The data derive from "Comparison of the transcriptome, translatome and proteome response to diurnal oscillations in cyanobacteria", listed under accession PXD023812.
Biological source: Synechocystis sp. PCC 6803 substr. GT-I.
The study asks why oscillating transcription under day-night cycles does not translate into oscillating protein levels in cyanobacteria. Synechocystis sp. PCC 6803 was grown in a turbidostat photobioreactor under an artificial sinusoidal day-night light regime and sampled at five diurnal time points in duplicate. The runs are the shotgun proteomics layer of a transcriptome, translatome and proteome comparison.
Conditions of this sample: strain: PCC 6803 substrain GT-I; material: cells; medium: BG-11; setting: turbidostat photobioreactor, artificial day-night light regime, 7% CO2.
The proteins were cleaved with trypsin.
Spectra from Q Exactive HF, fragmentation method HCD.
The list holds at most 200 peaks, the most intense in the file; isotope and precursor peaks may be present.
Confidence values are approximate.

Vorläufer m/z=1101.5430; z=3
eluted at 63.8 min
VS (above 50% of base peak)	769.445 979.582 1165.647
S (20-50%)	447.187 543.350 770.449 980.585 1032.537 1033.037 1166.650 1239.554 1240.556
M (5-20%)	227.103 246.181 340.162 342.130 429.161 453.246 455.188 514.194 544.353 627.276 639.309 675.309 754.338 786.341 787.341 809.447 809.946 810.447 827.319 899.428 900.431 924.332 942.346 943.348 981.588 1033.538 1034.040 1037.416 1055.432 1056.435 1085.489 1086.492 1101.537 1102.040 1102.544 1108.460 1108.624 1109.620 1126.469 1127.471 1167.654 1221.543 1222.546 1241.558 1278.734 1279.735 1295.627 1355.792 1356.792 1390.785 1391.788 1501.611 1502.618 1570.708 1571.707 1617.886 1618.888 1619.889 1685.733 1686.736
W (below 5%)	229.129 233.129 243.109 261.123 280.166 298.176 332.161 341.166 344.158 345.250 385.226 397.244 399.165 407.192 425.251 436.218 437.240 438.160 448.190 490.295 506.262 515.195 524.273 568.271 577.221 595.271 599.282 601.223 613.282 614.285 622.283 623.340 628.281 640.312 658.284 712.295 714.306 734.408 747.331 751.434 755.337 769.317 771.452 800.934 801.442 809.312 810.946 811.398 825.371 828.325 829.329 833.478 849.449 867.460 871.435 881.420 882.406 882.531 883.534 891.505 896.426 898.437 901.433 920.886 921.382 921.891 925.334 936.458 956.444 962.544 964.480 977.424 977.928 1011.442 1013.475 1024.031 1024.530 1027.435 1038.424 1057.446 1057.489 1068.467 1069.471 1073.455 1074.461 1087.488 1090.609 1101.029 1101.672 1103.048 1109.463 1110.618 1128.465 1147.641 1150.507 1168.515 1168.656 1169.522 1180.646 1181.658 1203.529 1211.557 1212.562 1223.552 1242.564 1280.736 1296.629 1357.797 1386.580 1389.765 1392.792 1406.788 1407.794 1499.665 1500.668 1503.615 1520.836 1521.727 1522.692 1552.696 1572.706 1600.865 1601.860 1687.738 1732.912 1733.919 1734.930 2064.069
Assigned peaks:
  246.181 y2 +VK
  345.250 y3 +V
  543.350 y5 +PT
  769.445 y7 +PE
  385.226 y7++
  882.531 y8 +L
  979.582 y9 +P
  490.295 y9++
  1108.624 y10 +E
  1165.647 y11 +G
  1278.734 y12 +L
  1406.788 y13 +Q
  1520.836 y14 +N
  1617.886 y15 +P
  809.447 y15++
  1732.912 y16 +D
  2064.069 y19 +PYA
  1032.537 y19++
  613.282 b6
  1011.442 b9 +PWD
  1126.469 b10 +D
  1239.554 b11 +I
  1499.665 b13 +PY
  1570.708 b14 +A
  1685.733 b15 +D
  751.434 y7-H2O
  1090.609 y10-H2O
  1147.641 y11-H2O
  1389.765 y13-NH3
  1600.865 y15-NH3
  800.934 y15-NH3++
  1024.031 y19-NH3++
  595.271 b6-H2O
  1108.460 b10-H2O
  1221.543 b11-H2O
  1552.696 b14-H2O
  1211.557 a11
  1101.537 precursor+++
  227.103 int. PE
  233.129 int. PY-CO
  243.109 int. NQ
  261.123 int. PY
  280.166 int. PTV-H2O
  298.176 int. PTV
  332.161 int. PYA
  340.162 int. PNQ
  342.130 int. PED
  397.244 int. PTVV
  399.165 int. PWD
  429.161 int. PEDS
  437.240 int. EPLP
  447.187 int. PYAD
  453.246 int. PNQL
  455.188 int. DPNQ
  514.194 int. PWDD
  524.273 int. PEPTV
  623.340 int. PEPTVV
  627.276 int. PWDDI
  639.309 int. PNQLGE
  658.284 int. PYADPN
  712.295 int. PEDSPW
  341.166 int. PNQ M+1
  448.190 int. PYAD M+1
  515.195 int. PWDD M+1
  544.353 y5 M+1
  614.285 b6 M+1
  628.281 int. PWDDI M+1
  640.312 int. PNQLGE M+1
  770.449 y7 M+1
  771.452 y7 M+2
  801.442 y15-NH3++ M+1
  809.946 y15++ M+1
  810.447 y15++ M+2
  810.946 y15++ M+3
  883.534 y8 M+1
  980.585 y9 M+1
  981.588 y9 M+2
  1024.530 y19-NH3++ M+1
  1033.037 y19++ M+1
  1033.538 y19++ M+2
  1034.040 y19++ M+3
  1109.463 b10-H2O M+1
  1109.620 y10 M+1
  1110.618 y10 M+2
  1127.471 b10 M+1
  1128.465 b10 M+2
  1166.650 y11 M+1
  1167.654 y11 M+2
  1168.656 y11 M+3
  1212.562 a11 M+1
  1222.546 b11-H2O M+1
  1223.552 b11-H2O M+2
  1240.556 b11 M+1
  1241.558 b11 M+2
  1242.564 b11 M+3
  1279.735 y12 M+1
  1280.736 y12 M+2
  1407.794 y13 M+1
  1500.668 b13 M+1
  1571.707 b14 M+1
  1572.706 b14 M+2
  1601.860 y15-NH3 M+1
  1618.888 y15 M+1
  1619.889 y15 M+2
  1686.736 b15 M+1
  1687.738 b15 M+2
  1733.919 y16 M+1
  1734.930 y16 M+2
Top hit: LAPEDSPWDDIPYADPNQLGEPLPEPTVVK
Confidence: confident, 99%
Modified residues: none | Molecular formula: C150H224N34O50 | Monoisotopic mass: 3301.6031 Da | Precursor error: +1.2 ppm | Share of listed intensity explained: 72% | Cleavages seen: 18 of 29 | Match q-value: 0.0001 | From protein: HlyB family (hlyB, P74176) | Location: 260-289 | Residues whose order the peaks leave open: L1-S6, P7-D9, P12-Y13, P24-E25, P26-T27, V29-K30